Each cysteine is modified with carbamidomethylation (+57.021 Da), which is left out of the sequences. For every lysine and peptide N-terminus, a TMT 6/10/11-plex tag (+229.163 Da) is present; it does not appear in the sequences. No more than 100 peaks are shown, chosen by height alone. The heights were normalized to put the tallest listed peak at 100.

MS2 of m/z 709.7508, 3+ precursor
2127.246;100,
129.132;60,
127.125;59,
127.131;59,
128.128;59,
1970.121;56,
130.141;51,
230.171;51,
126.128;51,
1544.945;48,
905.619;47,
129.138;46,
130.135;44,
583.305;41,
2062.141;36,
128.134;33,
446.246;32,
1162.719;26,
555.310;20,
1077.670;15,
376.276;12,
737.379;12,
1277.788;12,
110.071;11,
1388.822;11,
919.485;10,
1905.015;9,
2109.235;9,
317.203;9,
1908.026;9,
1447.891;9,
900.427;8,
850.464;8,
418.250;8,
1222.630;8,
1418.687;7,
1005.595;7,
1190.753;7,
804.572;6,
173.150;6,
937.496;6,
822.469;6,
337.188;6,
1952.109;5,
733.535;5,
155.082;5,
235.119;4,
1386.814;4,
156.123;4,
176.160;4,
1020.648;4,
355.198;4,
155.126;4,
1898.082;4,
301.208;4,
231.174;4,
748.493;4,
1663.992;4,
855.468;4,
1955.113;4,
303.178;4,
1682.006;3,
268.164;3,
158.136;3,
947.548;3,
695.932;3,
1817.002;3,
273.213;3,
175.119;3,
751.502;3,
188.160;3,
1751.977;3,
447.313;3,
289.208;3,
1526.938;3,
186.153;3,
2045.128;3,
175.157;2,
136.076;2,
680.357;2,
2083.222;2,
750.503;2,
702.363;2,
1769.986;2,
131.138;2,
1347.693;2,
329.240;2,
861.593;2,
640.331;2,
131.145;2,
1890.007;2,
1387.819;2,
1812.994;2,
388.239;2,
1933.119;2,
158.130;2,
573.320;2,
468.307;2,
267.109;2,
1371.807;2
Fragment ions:
2127.25: precursor
129.13: tag reporter
127.13: tag reporter
127.13: tag reporter
128.13: tag reporter
130.14: tag reporter
230.17: tag ion
126.13: tag reporter
1544.95: y11
905.62: y4
129.14: tag reporter
130.14: tag reporter
583.31: b3
128.13: tag reporter
446.25: b2
555.31: a3
1077.67: y6
376.28: y1
737.38: b5
1277.79: y8
110.07: immonium H
919.49: b7-H2O
317.20: b1
1447.89: y10
850.46: b6
418.25: a2
1222.63: b10
1190.75: y7
804.57: y3
937.50: b7
822.47: a6
733.54: y2
155.08: internal-PG
235.12: internal-HP
1020.65: y5
355.20: internal-PGLS
231.17: tag ion isotope
1663.99: y12-H2O
1682.01: y12
268.16: internal-PGL
695.93: y9²⁺
1751.98: b13
289.21: a1
1526.94: y11-H2O
680.36: b4
131.14: tag reporter
131.15: tag reporter
267.11: internal-EH
Top hit: SEHPGLSIGDTAKK
How sure: 0.99
Precursor mass error: +0.1 ppm; Share of listed intensity explained: 77%; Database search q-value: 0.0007; Measured neutral mass: 2126.231 Da

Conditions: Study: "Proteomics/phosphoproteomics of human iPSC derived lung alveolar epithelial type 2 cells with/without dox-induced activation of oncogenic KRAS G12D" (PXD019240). This one is from Homo sapiens. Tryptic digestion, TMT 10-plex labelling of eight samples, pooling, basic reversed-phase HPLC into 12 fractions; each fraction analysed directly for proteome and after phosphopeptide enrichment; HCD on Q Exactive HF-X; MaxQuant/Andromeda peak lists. Recorded for this sample: strain: iPSC line with NKX2-1 GFP and SFTPC tdTomato reporters; material: iPSC-derived alveolar epithelial type 2 cells; genotype: doxycycline-inducible KRAS G12D in AAVS1; extract: whole proteome; tmt mix: doxycycline vs vehicle. For digestion, trypsin was used. Instrument of acquisition: Q Exactive HF-X. Processing: isotope clusters collapsed and converted to charge 1; other peaks left as measured.